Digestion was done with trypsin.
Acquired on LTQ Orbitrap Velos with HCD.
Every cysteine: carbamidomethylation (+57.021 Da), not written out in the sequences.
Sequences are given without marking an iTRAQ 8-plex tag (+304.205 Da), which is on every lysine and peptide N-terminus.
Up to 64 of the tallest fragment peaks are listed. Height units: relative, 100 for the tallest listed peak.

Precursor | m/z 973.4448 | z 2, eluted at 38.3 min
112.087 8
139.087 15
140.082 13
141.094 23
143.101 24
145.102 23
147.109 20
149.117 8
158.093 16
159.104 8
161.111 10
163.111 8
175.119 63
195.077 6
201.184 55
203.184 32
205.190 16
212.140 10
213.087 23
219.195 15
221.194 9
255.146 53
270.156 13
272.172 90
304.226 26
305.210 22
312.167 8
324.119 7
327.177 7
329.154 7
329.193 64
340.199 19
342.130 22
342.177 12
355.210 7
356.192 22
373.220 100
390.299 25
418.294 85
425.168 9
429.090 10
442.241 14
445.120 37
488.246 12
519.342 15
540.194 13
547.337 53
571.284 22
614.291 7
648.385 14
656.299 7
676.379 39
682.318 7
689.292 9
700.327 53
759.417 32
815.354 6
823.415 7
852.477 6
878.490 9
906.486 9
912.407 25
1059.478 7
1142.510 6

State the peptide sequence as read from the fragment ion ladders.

Precursor at m/z 973.4448 and 2+, hence neutral mass 1944.875 Da.

y-ion series, C-terminus onward, starting at 19.018 (water plus a proton):
y1 175.119: +156.101 = R
y2 272.172: +97.053 = P
y3 373.220: +101.048 = T
y4 488.246: +115.026 = D
What remains between the final y ion and the whole peptide (MH+)? 1457.64 = an open gap

Starting from a proton (1.007), the b series reads from the N-terminus:
b1 418.294: +417.287 = L/I with the terminal +304.21
b2 547.337: +129.043 = E
b3 676.379: +129.042 = E
b4 823.415: +147.036 = M(+15.99)

Between the cleavages of b 823.415 and y 488.246, by the precursor mass: 635.23 = an open gap

Putting the steps together: LEEM(ox)[gap 635.23]DTPR. This is not a full sequence. L is written for L/I.

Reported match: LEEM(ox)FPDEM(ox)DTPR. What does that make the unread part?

FPDEM(ox) accounts for the 635.23 gap (calc. 635.226).
Peptide mass: 1944.875 Da (calculated).

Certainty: 0.99
Peaks accounted for: 175.119 [y1+ +R], 272.172 [y2+ +P], 373.220 [y3+ +T], 488.246 [y4+ +D], 418.294 [b1+ +L], 547.337 [b2+ +E], 676.379 [b3+ +E], 823.415 [b4+ +M(ox)], 158.093 [y1-NH3+], 255.146 [y2-NH3+], 355.210 [y3-H2O+], 356.192 [y3-NH3+], 571.284 [y5-CH4SO+], 700.327 [y6-CH4SO+], 815.354 [y7-CH4SO+], 912.407 [y8-CH4SO+], 1059.478 [y9-CH4SO+], 759.417 [b4-CH4SO+], 906.486 [b5-CH4SO+], 390.299 [a1+], 519.342 [a2+], 648.385 [a3+], 213.087 [int(PD)], 324.119 [int(PDE-H2O)], 342.130 [int(PDE)], 112.087 [imm(R-NH3)], 305.210 [intact tag]